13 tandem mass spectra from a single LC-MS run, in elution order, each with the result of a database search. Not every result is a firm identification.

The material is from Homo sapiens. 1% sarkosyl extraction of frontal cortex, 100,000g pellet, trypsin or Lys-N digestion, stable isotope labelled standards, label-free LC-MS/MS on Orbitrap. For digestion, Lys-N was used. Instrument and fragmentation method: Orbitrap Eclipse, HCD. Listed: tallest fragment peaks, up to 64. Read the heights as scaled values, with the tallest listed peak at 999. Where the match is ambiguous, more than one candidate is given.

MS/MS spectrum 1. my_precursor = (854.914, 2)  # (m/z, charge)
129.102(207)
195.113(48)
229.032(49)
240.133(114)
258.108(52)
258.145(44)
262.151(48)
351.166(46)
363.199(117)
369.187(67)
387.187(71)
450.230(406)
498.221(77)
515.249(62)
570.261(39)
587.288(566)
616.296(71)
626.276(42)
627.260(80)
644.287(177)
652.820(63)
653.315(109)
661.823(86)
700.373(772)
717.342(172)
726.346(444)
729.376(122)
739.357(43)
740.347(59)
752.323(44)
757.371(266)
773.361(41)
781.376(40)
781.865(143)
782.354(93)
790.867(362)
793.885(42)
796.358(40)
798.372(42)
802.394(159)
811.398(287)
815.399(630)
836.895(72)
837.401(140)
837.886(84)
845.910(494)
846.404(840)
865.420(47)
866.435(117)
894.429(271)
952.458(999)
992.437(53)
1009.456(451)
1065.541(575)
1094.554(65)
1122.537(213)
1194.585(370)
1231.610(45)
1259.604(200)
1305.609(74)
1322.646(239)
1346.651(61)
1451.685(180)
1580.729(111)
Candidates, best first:
#1 KEEQELHDIHSTRS: confident
Calculated monoisotopic mass: 1707.8176 Da
Bond coverage: 13 of 13
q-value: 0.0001
Matched peaks: 262.151 y2, 363.199 y3, 450.230 y4, 587.288 y5, 700.373 y6, 815.399 y7, 952.458 y8, 1065.541 y9, 1194.585 y10, 1322.646 y11, 661.823 y11²⁺, 1451.685 y12, 726.346 y12²⁺, 1580.729 y13, 790.867 y13²⁺, 258.145 b2, 387.187 b3, 515.249 b4, 644.287 b5, 757.371 b6, 894.429 b7, 1009.456 b8, 1122.537 b9, 1259.604 b10, 802.394 b13²⁺, 570.261 y5-NH3, 798.372 y7-NH3, 1305.609 y11-NH3, 652.820 y11-H2O²⁺, 653.315 y11-NH3²⁺, 717.342 y12-H2O²⁺, 781.865 y13-H2O²⁺, 782.354 y13-NH3²⁺, 240.133 b2-H2O, 498.221 b4-NH3, 626.276 b5-H2O, 627.260 b5-NH3, 739.357 b6-H2O, 740.347 b6-NH3, 992.437 b8-NH3, 793.885 b13-NH3²⁺, 616.296 a5, 729.376 a6, 866.435 a7, 1231.610 a10, 845.910 prec-H2O²⁺, 846.404 prec-NH3²⁺, 258.108 int(EQ)

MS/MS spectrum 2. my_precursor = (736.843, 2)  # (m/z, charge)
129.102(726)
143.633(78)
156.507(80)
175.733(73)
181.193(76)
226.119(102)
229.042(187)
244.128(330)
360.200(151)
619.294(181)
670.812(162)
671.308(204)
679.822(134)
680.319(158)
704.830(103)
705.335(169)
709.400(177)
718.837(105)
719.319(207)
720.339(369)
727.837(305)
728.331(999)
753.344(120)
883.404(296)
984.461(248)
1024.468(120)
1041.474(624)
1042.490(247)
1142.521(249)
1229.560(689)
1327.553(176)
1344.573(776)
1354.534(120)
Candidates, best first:
#1 KDSTGTYTC(+57.02)VARN: confident
Calculated monoisotopic mass: 1471.6725 Da
Bond coverage: 10 of 12
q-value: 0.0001
Matched peaks: 360.200 y3, 619.294 y5, 720.339 y6, 883.404 y7, 984.461 y8, 1041.474 y9, 1142.521 y10, 1229.560 y11, 1344.573 y12, 244.128 b2, 753.344 b7, 670.812 b12²⁺, 1024.468 y9-NH3, 1327.553 y12-NH3, 226.119 b2-H2O, 727.837 prec-H2O²⁺, 728.331 prec-NH3²⁺

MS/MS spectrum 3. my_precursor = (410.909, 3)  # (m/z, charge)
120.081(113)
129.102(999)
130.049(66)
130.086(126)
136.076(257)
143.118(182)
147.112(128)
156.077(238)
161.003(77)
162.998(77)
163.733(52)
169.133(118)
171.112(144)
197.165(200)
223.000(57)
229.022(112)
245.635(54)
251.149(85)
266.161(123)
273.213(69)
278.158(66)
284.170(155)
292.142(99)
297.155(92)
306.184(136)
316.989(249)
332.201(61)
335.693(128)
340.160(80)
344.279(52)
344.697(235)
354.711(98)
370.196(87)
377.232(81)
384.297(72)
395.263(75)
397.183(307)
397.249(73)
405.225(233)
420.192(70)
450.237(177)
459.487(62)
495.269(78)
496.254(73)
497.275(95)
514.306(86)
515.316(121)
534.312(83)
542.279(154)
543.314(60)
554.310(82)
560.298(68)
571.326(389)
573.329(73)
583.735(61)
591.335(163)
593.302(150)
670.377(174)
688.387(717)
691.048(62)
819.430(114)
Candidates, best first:
#1 KIGIMPGHIHK: confident
Calculated monoisotopic mass: 1229.7067 Da
Bond coverage: 7 of 10
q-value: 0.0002
Matched peaks: 147.112 y1, 284.170 y2, 534.312 y4, 591.335 y5, 688.387 y6, 344.697 y6²⁺, 819.430 y7, 495.269 y9²⁺, 129.102 y1-H2O, 130.086 y1-NH3, 266.161 y2-H2O, 395.263 b4-NH3, 292.142 int(PGH), 405.225 int(PGHI), 542.279 int(PGHIH)
Probably co-isolated: KRTQPPPKLPVGPSH (4+, m/z 410.49): 156.077 y1, 340.160 y3, 397.183 y4, 514.306 b4, 593.302 y6

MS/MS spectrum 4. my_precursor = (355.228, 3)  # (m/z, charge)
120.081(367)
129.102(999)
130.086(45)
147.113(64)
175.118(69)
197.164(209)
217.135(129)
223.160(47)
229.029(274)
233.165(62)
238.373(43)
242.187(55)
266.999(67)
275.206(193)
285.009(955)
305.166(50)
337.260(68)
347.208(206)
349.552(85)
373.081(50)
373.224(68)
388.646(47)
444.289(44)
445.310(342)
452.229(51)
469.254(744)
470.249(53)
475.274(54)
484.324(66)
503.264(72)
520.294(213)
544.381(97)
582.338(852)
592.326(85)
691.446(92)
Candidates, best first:
#1 KMIFVGIKK: confident
Calculated monoisotopic mass: 1062.6624 Da
Bond coverage: 5 of 8
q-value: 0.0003
Matched peaks: 147.113 y1, 275.206 y2, 445.310 y4, 223.160 y4²⁺, 544.381 y5, 691.446 y6, 373.224 b3, 520.294 b4, 129.102 y1-H2O, 130.086 y1-NH3, 503.264 b4-NH3, 349.552 prec-NH3³⁺, 120.081 imm F

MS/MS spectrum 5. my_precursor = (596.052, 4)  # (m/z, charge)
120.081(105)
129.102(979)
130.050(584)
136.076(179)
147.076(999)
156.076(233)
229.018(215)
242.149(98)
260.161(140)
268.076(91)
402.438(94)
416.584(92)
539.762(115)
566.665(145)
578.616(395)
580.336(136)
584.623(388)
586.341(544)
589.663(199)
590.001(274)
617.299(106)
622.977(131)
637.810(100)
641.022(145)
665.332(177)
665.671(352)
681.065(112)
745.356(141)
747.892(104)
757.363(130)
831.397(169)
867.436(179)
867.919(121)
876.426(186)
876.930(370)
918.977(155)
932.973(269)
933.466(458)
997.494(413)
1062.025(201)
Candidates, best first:
#1 KQTMQVDEHARPQTTLEQLQ: probable
Calculated monoisotopic mass: 2380.1805 Da
Bond coverage: 6 of 19
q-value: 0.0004
Matched peaks: 147.076 y1, 260.161 y2, 831.397 b7, 876.426 b15²⁺, 584.623 b15³⁺, 932.973 b16²⁺, 997.494 b17²⁺, 665.332 b17³⁺, 130.050 y1-NH3, 242.149 y2-H2O, 120.081 b2-H2O²⁺, 867.919 b15-NH3²⁺, 665.671 b17³⁺ iso1, 876.930 b15²⁺ iso1, 933.466 b16²⁺ iso1

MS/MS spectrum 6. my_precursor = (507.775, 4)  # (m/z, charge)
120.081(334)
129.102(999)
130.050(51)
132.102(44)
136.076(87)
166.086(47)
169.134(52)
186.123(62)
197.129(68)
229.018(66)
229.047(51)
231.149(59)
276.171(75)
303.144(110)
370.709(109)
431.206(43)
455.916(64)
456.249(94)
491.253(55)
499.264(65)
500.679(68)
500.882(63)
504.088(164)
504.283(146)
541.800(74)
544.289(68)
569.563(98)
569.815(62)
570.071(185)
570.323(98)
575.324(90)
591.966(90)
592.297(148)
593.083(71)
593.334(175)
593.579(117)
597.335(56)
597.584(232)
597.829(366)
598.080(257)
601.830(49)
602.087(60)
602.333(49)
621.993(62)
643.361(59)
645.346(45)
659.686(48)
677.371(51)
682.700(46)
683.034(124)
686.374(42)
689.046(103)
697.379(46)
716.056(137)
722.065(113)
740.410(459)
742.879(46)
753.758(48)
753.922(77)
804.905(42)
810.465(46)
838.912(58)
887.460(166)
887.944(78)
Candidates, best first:
#1 KKSVTDSIRDEYAFLQK: possible
Matched peaks: 742.879 y12²⁺, 129.102 b2²⁺, 120.081 imm F, 136.076 imm Y

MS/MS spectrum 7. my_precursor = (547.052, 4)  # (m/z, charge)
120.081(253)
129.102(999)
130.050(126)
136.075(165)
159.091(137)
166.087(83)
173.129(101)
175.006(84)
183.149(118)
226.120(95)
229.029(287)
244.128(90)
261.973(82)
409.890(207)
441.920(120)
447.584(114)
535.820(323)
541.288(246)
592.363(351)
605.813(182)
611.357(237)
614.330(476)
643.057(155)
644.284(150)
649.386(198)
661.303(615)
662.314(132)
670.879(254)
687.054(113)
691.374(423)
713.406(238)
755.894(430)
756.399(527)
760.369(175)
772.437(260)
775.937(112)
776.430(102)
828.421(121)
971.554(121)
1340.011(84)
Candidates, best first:
#1 KSIVTLQRGSLNQVQRWDG: probable
Calculated monoisotopic mass: 2184.1763 Da
Bond coverage: 5 of 18
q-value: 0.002
Matched peaks: 661.303 y5, 760.369 y6, 535.820 b10²⁺, 592.363 b11²⁺, 649.386 b12²⁺, 713.406 b13²⁺, 644.284 y5-NH3, 159.091 imm W

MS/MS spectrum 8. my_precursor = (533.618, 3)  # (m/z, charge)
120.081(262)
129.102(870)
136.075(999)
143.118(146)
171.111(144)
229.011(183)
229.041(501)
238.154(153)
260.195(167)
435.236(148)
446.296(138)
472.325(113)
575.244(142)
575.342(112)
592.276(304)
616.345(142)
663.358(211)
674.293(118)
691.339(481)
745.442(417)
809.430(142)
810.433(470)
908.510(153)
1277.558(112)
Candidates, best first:
#1 KEGYNVYGIESVKI: probable
Calculated monoisotopic mass: 1597.8352 Da
Bond coverage: 6 of 13
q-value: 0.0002
Matched peaks: 260.195 y2, 446.296 y4, 575.342 y5, 745.442 y7, 908.510 y8, 592.276 b5, 691.339 b6, 575.244 b5-NH3, 143.118 int(GI-CO), 171.111 int(GI), 136.075 imm Y

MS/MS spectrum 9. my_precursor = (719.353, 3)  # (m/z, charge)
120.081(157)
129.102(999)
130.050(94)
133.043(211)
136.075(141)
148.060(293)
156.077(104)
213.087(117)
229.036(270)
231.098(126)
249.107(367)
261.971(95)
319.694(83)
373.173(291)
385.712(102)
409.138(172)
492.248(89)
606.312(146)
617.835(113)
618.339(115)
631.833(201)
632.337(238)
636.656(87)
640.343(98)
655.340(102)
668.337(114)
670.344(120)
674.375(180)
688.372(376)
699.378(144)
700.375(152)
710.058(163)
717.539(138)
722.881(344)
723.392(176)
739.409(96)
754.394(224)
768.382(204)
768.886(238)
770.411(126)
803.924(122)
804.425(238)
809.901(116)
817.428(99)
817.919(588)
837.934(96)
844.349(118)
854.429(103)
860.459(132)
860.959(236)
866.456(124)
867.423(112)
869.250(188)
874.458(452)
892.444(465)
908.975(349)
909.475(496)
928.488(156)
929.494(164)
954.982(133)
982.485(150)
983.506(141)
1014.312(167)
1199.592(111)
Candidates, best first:
#1 KEDPRSFYERGVAVLC(+57.02)TE: probable
Calculated monoisotopic mass: 2155.0368 Da
Bond coverage: 6 of 17
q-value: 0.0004
Matched peaks: 148.060 y1, 249.107 y2, 409.138 y3, 892.444 y15²⁺, 373.173 b3, 768.382 b13²⁺, 817.919 b14²⁺, 874.458 b15²⁺, 130.050 y1-H2O, 231.098 y2-H2O, 120.081 imm F, 133.043 imm C(cam), 136.075 imm Y, 768.886 b13²⁺ iso1

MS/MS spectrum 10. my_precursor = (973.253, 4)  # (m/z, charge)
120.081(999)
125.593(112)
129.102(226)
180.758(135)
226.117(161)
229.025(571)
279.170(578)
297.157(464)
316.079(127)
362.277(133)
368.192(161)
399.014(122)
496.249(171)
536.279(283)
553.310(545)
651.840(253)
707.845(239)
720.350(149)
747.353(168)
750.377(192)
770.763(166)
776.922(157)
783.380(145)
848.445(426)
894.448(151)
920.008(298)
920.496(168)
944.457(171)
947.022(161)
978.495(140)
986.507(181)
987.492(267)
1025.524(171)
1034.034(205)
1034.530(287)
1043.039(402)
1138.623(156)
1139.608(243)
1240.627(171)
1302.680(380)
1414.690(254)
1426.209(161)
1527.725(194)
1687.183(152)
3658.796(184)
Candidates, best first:
#1 KQPQAPPTPQQTPSTQAQGLPAQAQATPQHQQQLFL: possible
Matched peaks: 279.170 y2, 553.310 b5, 1302.680 b12, 651.840 b12²⁺, 986.507 b19²⁺, 1043.039 b20²⁺, 120.081 b2-H2O²⁺, 536.279 b5-NH3, 1034.034 b20-H2O²⁺, 1034.530 b20-NH3²⁺, 297.157 int(PQA), 368.192 int(PAQA), 496.249 int(PAQAQ), 747.353 int(PQHQQQ)

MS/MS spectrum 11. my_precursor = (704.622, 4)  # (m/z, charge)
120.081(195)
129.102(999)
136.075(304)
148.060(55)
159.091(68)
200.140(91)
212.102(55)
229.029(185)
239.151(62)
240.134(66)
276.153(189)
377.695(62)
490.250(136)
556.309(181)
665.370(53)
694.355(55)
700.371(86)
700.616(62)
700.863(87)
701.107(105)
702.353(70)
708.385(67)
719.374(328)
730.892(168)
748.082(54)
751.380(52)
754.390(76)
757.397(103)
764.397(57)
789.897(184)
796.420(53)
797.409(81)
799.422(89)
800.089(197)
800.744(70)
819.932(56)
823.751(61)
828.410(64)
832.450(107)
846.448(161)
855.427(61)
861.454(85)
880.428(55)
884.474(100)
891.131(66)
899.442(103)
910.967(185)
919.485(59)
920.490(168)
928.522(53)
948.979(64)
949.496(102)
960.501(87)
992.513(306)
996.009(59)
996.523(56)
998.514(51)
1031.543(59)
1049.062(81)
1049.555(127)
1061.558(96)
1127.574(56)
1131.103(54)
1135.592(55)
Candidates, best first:
#1 KQADLYISEGLHPRIITEGFEAAKE: confident
Calculated monoisotopic mass: 2814.4552 Da
Bond coverage: 13 of 24
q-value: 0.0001
Matched peaks: 148.060 y1, 276.153 y2, 730.892 y13²⁺, 799.422 y14²⁺, 884.474 y16²⁺, 948.979 y17²⁺, 992.513 y18²⁺, 1049.062 y19²⁺, 556.309 b5, 719.374 b6, 832.450 b7, 919.485 b8, 861.454 b15²⁺, 1061.558 b19²⁺, 800.089 b21³⁺, 823.751 b22³⁺, 239.151 b2-H2O, 240.134 b2-NH3, 120.081 b2-H2O²⁺, 702.353 b6-NH3, 796.420 b14-NH3²⁺, 700.371 prec-NH3⁴⁺, 200.140 int(AK), 136.075 imm Y, 700.616 prec-NH3⁴⁺ iso1, 700.863 prec-NH3⁴⁺ iso2, 701.107 prec-NH3⁴⁺ iso3, 1049.555 y19²⁺ iso1

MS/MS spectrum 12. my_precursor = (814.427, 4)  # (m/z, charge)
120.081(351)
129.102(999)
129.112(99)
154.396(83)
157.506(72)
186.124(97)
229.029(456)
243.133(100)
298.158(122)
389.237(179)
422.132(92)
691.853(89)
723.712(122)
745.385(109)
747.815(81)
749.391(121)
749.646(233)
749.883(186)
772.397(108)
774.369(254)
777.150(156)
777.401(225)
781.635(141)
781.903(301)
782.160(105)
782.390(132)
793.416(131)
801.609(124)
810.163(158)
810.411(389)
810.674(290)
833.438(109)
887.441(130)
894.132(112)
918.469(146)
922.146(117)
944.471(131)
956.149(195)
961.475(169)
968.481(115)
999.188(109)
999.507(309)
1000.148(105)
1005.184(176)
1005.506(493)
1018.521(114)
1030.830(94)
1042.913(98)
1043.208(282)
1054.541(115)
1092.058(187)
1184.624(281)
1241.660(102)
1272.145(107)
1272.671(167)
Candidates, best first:
#1 KLSDDNTIGKEEIQQRLAQFVEHWKEL: probable
Calculated monoisotopic mass: 3253.6731 Da
Bond coverage: 9 of 26
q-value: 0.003
Matched peaks: 389.237 y3, 1092.058 y17²⁺, 1184.624 y19²⁺, 1005.184 y25³⁺, 774.369 b7, 887.441 b8, 944.471 b9, 772.397 b20³⁺, 1272.145 b22²⁺, 894.132 b23³⁺, 956.149 b24³⁺, 243.133 y2-H2O, 691.853 y11-NH3²⁺, 833.438 y13-H2O²⁺, 1018.521 y16-H2O²⁺, 1054.541 b10-H2O, 777.401 b14-H2O²⁺, 810.163 prec-NH3⁴⁺, 120.081 imm F, 129.112 imm R, 810.411 prec-NH3⁴⁺ iso1

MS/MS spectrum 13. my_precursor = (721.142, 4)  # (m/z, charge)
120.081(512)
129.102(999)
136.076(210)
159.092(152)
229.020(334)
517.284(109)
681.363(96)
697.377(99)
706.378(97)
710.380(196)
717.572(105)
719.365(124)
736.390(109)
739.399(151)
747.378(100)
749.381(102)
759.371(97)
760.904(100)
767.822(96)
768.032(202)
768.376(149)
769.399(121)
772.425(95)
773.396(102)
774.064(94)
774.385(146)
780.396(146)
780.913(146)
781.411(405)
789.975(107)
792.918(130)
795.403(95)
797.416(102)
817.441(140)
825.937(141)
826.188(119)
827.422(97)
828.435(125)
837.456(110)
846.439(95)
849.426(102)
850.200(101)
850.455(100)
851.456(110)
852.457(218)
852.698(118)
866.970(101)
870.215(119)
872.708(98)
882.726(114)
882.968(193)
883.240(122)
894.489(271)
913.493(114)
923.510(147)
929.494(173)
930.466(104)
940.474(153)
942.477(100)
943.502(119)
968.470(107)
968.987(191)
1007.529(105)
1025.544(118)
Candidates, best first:
#1 KISAPQERLYSTWIGGSILASLDTFK: possible
Matched peaks: 710.380 y6, 781.411 y7, 894.489 y8, 780.913 b13²⁺, 837.456 b14²⁺, 129.102 y1-H2O, 120.081 imm F, 136.076 imm Y, 159.092 imm W